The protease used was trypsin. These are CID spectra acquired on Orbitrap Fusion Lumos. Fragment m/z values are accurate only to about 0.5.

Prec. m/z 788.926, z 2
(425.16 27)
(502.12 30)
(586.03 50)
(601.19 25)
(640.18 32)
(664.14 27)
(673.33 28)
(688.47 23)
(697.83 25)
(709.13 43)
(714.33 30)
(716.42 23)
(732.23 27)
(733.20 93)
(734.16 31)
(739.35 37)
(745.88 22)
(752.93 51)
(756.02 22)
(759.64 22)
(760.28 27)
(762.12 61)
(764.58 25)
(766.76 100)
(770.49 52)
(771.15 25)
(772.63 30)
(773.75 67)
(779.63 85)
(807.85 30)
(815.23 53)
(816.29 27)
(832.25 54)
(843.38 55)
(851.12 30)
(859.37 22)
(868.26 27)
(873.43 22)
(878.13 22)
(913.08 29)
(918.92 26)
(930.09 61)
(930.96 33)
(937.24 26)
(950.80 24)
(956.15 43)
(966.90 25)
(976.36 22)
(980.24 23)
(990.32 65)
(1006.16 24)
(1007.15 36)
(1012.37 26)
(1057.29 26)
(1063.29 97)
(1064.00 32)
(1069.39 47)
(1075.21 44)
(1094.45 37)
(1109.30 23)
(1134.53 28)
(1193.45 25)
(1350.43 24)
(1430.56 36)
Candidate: EIEAAGYELVLLEK
Estimated confidence: confident
PTMs: none
Formula: C72H117N15O24
Intensity explained: 21%
Bonds covered: 7 of 13
Neutral mass: 1575.837 Da
Residues whose order the peaks leave open: E1-A4, G6-Y7, L11-E13
Annotated peaks: 425.16 = b4-H2O, 502.12 = y4, 601.19 = y5, 714.33 = y6, 779.63 = precursor-H2O++, 843.38 = y7, 976.36 = b9, 1057.29 = b10-H2O, 1063.29 = y9, 1075.21 = b10, 1134.53 = y10, 1430.56 = b13